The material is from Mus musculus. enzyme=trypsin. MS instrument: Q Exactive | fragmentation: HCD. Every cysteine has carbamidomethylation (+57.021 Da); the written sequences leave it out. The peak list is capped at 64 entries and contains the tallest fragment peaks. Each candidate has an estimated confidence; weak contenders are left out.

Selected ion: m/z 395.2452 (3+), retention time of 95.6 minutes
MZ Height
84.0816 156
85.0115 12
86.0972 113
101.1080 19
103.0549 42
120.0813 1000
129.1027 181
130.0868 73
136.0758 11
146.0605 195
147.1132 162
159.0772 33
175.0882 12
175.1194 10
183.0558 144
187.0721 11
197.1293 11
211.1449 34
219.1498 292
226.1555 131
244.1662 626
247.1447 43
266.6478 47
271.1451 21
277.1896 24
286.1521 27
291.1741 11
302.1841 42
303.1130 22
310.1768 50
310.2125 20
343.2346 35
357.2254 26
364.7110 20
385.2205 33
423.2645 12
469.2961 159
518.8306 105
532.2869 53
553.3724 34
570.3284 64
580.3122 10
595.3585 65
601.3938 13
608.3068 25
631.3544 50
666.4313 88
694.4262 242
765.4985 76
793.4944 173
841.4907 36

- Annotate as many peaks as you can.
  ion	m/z
immonium K-NH3	84.08
immonium L/I	86.10
immonium K	101.11
immonium F	120.08
y1-H2O+	129.10
y1-NH3+	130.09
y1+	147.11
internal-VP	197.13
internal-PL	211.14
a2+	219.15
y2-H2O+	226.16
y2+	244.17
b2+	247.14
b4++	266.65
y5++	277.19
internal-ER	286.15
internal-VPL	310.21
y3+	343.23
b6++	364.71
internal-VER	385.22
y8++	469.30
y9++	518.83
b4+	532.29
y5+	553.37
b5+	631.35
b7+	841.49

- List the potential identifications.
  FVERVPLVPK (confidence 99%)

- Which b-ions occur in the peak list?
  b2, b4, b5, b6 and b7.

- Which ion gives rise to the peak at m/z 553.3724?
  The signal at m/z 553.3724 corresponds to y5+, namely the last 5 residues (PLVPK), charge 1+.

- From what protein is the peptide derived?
  Large ribosomal subunit protein uL16m (Mrpl16, Q99N93), residues 52 to 61.

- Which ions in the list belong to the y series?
  y1, y2, y3, y5, y8 and y9.